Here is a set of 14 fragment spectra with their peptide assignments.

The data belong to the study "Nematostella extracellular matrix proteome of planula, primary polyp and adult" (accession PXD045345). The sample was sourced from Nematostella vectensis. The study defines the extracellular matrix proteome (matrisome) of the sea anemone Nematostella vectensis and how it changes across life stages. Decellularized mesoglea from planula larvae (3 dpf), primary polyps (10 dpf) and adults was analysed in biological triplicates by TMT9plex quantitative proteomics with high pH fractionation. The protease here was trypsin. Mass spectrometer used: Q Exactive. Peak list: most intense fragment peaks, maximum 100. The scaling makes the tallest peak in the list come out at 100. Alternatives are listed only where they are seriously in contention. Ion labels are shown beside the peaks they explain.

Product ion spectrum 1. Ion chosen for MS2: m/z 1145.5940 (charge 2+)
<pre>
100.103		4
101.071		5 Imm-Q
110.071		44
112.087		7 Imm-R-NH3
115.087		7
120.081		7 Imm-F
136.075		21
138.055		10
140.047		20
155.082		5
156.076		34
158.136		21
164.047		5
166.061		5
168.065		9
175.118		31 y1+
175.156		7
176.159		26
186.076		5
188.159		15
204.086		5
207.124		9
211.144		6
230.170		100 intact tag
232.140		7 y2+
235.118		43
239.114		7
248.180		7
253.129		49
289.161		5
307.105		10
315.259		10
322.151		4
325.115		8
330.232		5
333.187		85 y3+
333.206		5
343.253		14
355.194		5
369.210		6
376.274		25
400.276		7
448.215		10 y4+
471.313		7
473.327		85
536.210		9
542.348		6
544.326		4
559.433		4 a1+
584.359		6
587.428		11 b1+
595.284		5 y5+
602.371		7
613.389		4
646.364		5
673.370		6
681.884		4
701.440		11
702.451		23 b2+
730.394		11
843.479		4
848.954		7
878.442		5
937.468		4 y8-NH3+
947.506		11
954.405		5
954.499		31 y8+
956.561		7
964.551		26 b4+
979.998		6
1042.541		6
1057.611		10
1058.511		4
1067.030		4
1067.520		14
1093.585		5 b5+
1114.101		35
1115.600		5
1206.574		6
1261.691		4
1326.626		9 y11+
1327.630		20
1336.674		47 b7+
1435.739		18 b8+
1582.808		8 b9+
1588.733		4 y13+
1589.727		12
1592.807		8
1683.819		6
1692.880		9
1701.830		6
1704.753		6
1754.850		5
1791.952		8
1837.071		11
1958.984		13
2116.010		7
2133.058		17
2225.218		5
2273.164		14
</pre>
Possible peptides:
* [+229.1629]-K[+229.1629]DFDEQDVFLFDTGR 0.99
Monoisotopic mass: 2289.1683 Da; Explained intensity: 33%; Cleavages seen: 12 of 14

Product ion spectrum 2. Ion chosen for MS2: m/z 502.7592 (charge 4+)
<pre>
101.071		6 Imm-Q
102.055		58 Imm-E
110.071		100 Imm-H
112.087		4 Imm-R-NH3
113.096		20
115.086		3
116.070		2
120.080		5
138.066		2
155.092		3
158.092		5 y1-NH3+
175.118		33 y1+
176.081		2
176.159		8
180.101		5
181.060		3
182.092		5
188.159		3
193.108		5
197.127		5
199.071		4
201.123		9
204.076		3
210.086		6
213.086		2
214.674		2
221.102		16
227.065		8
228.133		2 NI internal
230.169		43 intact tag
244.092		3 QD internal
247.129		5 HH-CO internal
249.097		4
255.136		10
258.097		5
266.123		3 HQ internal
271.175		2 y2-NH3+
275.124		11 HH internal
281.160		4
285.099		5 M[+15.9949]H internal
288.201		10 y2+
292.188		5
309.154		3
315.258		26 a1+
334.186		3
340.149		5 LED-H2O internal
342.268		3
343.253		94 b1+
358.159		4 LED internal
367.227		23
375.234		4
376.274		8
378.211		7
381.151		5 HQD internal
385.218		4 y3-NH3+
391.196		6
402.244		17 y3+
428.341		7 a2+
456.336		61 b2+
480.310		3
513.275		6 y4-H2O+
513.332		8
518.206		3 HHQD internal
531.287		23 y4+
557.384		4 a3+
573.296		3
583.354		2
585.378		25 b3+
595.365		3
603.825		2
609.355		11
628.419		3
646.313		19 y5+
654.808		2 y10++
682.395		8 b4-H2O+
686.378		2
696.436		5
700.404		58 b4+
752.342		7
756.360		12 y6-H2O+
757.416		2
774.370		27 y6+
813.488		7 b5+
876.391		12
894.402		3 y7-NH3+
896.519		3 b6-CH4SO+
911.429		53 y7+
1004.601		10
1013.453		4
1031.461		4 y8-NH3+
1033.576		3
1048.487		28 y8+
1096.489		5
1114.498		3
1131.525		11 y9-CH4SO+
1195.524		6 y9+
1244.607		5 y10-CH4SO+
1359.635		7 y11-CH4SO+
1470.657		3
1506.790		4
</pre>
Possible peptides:
* [+229.1629]-LLEDLM[+15.9949]HHQDENIR 0.99
Monoisotopic mass: 2007.0047 Da; Explained intensity: 73%; Cleavages seen: 13 of 13

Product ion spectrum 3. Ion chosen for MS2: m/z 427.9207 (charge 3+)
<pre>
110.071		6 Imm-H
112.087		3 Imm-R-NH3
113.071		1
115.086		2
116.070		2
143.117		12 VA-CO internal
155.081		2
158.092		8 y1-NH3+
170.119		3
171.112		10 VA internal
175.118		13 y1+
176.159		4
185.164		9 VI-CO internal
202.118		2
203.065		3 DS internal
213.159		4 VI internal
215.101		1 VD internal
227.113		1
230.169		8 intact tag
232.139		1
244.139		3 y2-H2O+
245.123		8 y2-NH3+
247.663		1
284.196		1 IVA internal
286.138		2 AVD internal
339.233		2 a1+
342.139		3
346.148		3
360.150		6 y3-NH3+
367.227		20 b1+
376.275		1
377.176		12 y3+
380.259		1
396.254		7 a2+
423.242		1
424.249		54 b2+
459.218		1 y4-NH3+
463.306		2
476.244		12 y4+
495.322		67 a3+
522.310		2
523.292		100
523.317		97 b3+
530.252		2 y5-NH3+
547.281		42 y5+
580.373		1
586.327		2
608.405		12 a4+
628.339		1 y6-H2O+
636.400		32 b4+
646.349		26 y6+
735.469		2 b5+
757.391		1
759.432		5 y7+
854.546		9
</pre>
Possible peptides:
* [+229.1629]-HGVIVAVDSR 0.99
Monoisotopic mass: 1280.7404 Da; Explained intensity: 77%; Cleavages seen: 8 of 9

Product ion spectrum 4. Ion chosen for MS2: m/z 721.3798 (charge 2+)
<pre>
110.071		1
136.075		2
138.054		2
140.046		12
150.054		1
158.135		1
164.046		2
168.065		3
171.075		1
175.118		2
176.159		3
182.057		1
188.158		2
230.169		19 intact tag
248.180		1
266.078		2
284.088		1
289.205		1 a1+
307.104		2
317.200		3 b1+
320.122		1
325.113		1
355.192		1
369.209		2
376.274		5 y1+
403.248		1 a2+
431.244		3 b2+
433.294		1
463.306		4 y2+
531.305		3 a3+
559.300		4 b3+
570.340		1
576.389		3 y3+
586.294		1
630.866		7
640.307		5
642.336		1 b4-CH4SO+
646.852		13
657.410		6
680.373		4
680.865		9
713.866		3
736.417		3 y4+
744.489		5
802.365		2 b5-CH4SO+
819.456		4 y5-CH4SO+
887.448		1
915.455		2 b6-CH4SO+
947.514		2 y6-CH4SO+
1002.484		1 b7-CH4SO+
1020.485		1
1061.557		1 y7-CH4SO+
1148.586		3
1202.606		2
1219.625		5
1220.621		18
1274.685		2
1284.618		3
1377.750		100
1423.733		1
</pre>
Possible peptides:
* [+229.1629]-SNQM[+15.9949]C[+57.0215]LSK[+229.1629] 0.90
Monoisotopic mass: 1440.7471 Da; Explained intensity: 21%; Cleavages seen: 7 of 7

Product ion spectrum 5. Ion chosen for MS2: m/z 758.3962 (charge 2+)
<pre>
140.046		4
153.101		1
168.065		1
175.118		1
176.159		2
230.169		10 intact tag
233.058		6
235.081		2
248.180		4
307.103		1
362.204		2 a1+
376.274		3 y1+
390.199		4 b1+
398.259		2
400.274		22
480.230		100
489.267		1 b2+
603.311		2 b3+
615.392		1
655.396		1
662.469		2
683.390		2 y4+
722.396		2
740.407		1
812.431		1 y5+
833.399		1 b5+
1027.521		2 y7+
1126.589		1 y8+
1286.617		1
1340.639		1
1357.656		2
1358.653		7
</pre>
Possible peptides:
* [+229.1629]-C[+57.0215]VNTEGSYK[+229.1629] 0.90
Monoisotopic mass: 1514.7805 Da; Explained intensity: 15%; Cleavages seen: 6 of 8

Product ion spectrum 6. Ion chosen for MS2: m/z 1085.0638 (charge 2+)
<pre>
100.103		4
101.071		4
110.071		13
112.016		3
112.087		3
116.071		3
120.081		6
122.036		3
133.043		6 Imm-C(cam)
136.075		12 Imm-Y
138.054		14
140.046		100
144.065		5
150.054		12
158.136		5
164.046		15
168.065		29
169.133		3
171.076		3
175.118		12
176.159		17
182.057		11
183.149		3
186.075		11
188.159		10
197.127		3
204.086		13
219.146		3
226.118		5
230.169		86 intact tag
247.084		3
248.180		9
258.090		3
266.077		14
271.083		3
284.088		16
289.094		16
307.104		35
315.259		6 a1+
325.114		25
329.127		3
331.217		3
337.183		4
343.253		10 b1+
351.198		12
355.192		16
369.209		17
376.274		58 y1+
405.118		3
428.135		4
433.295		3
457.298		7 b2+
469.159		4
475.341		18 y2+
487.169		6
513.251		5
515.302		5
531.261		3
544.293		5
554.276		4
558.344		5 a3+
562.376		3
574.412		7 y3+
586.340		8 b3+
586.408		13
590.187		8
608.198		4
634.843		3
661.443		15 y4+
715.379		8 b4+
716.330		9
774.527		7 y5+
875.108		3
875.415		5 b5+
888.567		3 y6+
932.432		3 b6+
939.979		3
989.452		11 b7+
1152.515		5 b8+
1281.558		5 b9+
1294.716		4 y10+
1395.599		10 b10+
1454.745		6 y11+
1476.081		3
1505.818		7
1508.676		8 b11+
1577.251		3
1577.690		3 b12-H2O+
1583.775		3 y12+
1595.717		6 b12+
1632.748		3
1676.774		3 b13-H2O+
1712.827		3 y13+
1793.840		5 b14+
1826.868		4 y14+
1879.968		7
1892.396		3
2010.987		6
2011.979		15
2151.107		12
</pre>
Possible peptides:
* [+229.1629]-LNEEC[+57.0215]GGYENISVVK[+229.1629] 0.99
Monoisotopic mass: 2168.1189 Da; Explained intensity: 35%; Cleavages seen: 14 of 14

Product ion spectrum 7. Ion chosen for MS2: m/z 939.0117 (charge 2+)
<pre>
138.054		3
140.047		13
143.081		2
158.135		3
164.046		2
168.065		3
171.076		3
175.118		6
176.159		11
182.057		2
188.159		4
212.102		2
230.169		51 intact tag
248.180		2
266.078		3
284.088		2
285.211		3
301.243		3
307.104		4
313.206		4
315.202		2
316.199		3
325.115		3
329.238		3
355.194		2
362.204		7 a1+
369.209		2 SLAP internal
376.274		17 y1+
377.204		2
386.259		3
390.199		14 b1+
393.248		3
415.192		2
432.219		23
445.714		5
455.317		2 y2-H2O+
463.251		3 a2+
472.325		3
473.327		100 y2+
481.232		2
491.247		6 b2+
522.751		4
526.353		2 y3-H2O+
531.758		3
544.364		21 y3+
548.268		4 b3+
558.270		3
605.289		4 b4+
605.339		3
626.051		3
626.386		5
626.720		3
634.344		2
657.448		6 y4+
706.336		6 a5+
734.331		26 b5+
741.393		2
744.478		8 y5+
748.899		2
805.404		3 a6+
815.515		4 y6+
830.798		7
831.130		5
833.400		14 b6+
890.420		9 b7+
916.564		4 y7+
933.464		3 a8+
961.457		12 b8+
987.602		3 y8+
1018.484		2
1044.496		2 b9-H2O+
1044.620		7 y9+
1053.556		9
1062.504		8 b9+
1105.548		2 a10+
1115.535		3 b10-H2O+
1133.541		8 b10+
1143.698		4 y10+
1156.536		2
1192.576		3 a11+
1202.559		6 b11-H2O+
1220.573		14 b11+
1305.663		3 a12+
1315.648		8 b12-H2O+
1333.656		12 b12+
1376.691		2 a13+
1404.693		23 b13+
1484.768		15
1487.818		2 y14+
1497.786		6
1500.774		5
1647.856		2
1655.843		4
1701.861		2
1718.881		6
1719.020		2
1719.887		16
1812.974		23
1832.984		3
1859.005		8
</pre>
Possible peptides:
* [+229.1629]-C[+57.0215]TGGEVGATASLAPK[+229.1629] 0.99
Monoisotopic mass: 1876.0130 Da; Explained intensity: 61%; Cleavages seen: 14 of 14

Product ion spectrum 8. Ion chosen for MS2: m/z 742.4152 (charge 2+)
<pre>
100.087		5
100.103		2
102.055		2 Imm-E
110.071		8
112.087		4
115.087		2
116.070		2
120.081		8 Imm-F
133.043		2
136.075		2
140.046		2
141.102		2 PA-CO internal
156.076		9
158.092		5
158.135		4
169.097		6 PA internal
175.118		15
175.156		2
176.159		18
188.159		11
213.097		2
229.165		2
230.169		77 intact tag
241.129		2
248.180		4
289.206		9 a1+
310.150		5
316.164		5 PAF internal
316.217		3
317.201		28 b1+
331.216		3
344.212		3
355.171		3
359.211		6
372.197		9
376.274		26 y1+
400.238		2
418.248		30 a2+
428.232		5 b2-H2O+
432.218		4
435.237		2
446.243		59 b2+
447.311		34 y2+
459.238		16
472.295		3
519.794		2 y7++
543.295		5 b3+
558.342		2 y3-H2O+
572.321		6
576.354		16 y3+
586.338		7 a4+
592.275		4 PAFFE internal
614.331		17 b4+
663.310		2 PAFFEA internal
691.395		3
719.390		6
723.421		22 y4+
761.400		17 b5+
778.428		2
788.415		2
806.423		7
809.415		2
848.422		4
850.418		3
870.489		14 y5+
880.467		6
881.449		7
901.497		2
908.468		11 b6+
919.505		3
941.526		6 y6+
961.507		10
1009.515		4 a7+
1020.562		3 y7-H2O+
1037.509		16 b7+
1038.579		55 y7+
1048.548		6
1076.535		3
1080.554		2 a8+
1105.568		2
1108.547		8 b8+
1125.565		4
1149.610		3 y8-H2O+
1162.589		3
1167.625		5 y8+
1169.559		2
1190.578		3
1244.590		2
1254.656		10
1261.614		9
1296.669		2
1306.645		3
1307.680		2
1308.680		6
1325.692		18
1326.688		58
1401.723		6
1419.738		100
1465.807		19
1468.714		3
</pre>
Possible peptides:
* [+229.1629]-SEPAFFEAK[+229.1629] 0.99
Monoisotopic mass: 1482.8124 Da; Explained intensity: 51%; Cleavages seen: 8 of 8

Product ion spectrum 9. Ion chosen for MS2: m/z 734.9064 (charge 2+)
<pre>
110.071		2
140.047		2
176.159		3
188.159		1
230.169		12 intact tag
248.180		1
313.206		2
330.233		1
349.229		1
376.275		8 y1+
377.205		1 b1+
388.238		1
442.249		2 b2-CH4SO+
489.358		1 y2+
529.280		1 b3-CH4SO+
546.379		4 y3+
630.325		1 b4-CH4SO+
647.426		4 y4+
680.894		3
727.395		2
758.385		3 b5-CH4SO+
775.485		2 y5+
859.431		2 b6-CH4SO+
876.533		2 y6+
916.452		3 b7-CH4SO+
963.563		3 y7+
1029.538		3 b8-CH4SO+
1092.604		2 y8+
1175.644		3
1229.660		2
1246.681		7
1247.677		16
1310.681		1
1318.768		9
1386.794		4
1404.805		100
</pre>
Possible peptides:
* [+229.1629]-M[+15.9949]ESTQTGIK[+229.1629] 0.90
Monoisotopic mass: 1467.8009 Da; Explained intensity: 25%; Cleavages seen: 8 of 8

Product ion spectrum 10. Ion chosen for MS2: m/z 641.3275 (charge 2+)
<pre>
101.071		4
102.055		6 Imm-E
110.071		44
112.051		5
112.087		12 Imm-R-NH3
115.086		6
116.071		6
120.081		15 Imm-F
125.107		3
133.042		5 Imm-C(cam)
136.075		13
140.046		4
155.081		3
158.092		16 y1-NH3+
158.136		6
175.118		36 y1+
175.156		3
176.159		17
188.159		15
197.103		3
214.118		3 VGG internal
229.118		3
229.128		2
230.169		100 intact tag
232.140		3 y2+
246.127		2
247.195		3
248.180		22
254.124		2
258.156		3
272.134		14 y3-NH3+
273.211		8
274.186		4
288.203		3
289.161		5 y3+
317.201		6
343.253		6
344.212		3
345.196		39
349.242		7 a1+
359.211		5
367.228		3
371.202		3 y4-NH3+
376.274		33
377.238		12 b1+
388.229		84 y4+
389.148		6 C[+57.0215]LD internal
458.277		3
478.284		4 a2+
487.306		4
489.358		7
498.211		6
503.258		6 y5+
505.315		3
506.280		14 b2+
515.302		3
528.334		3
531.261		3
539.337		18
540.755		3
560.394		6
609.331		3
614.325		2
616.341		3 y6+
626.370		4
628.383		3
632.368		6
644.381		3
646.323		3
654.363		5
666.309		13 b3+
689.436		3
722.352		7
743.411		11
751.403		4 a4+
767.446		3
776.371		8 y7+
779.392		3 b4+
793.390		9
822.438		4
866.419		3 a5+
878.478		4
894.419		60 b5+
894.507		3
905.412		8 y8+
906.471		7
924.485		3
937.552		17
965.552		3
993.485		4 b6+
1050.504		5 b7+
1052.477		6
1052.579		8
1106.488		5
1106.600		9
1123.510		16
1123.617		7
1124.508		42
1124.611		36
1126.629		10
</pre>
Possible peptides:
* [+229.1629]-FEC[+57.0215]LDVGGR 0.99
Monoisotopic mass: 1280.6386 Da; Explained intensity: 44%; Cleavages seen: 8 of 8

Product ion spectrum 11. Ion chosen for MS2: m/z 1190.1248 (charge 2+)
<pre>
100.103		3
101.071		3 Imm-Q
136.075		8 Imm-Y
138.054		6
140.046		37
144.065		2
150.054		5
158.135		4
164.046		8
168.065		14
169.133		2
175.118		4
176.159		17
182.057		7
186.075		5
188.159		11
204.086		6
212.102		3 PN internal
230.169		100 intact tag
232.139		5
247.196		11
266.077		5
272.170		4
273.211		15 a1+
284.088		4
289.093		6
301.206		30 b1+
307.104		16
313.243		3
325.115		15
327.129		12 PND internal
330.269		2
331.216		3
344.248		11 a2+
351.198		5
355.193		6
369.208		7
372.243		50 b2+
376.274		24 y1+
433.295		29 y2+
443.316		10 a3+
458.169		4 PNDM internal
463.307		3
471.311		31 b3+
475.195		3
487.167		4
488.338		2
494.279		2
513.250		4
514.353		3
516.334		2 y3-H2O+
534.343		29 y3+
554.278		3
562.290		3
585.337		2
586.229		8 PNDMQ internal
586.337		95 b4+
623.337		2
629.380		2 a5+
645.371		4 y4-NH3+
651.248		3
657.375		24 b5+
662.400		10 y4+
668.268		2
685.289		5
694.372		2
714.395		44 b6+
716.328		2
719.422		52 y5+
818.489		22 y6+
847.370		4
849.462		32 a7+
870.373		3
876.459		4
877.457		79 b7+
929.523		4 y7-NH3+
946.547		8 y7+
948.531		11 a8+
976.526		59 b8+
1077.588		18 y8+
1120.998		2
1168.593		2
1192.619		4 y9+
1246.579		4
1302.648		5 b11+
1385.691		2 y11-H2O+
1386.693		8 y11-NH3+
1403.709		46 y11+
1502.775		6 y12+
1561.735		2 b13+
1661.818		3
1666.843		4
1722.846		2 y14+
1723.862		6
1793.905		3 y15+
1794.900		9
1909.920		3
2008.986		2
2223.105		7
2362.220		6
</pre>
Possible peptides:
* [+229.1629]-AAVDAGYVPNDMQVGQTGK[+229.1629] 0.99
Monoisotopic mass: 2378.2306 Da; Explained intensity: 73%; Cleavages seen: 17 of 18

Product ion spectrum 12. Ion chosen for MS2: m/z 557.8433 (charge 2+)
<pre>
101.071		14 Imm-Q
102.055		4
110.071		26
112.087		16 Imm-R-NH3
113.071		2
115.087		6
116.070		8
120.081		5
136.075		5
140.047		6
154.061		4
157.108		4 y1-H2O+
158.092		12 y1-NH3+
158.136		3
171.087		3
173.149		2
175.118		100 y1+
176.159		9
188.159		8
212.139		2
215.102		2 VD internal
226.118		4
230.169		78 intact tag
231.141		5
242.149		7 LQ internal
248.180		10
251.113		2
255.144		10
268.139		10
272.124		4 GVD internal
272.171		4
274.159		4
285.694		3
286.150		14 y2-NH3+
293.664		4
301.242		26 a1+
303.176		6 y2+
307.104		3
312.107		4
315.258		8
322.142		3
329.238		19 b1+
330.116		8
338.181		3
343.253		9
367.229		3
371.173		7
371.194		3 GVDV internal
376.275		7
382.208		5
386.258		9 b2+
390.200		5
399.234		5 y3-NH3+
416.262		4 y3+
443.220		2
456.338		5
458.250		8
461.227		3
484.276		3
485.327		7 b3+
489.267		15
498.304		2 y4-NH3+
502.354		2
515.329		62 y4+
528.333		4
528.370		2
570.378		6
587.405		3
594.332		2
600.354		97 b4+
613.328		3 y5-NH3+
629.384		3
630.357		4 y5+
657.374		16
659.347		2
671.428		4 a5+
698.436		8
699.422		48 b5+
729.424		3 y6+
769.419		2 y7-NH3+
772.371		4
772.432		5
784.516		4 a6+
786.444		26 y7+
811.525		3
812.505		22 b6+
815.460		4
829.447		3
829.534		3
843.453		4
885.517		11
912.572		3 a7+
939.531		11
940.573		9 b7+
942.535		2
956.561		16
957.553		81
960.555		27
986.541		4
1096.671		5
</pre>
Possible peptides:
* [+229.1629]-VGVDVLQR 0.99
Monoisotopic mass: 1113.6709 Da; Explained intensity: 56%; Cleavages seen: 7 of 7

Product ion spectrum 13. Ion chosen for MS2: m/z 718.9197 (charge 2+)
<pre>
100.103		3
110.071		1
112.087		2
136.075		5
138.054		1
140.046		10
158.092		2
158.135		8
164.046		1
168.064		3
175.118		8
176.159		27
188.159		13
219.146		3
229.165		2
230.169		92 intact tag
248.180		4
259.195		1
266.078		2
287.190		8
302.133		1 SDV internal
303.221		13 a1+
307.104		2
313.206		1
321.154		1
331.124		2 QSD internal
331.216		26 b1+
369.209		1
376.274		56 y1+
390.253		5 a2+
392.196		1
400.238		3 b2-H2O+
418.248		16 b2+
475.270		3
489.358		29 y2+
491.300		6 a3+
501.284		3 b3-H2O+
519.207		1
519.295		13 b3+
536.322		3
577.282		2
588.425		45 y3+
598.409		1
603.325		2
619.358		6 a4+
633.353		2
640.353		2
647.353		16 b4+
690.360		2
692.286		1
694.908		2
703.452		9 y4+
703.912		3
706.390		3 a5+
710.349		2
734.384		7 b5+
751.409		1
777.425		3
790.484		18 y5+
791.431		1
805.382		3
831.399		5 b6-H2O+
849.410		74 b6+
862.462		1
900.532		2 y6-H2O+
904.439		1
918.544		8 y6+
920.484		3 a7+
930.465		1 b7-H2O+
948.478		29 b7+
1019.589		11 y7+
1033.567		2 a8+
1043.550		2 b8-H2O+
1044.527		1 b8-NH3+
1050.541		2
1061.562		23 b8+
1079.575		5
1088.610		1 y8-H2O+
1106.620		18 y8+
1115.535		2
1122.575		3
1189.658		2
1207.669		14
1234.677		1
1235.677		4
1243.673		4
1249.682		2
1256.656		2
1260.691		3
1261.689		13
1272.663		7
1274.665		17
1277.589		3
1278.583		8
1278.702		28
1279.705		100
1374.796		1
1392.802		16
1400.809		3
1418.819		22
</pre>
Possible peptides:
* [+229.1629]-TSTQSDVLK[+229.1629] 0.99
Monoisotopic mass: 1435.8288 Da; Explained intensity: 57%; Cleavages seen: 8 of 8

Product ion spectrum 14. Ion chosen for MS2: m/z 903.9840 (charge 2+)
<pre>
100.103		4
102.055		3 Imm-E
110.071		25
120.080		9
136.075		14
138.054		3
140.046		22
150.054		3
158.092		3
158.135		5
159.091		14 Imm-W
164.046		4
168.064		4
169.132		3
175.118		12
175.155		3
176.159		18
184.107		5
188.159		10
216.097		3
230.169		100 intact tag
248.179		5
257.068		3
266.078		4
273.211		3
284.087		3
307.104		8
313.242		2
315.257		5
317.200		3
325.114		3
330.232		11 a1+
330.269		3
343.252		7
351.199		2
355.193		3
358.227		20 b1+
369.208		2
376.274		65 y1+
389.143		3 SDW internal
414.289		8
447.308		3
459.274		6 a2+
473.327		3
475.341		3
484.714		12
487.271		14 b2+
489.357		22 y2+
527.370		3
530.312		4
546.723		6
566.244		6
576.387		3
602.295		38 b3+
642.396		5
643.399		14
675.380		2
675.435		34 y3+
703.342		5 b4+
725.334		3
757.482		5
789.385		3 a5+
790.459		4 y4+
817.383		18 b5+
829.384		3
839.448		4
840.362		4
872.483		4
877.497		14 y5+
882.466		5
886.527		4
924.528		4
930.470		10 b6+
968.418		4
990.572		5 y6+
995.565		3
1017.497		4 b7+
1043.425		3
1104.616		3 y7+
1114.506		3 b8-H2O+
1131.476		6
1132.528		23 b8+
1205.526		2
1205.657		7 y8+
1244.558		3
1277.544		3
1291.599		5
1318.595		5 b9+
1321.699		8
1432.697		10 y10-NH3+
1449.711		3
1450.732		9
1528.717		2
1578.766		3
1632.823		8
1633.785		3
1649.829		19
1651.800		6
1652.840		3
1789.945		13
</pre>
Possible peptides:
* [+229.1629]-QEDTNISDWLK[+229.1629] 0.99
Monoisotopic mass: 1805.9565 Da; Explained intensity: 51%; Cleavages seen: 10 of 10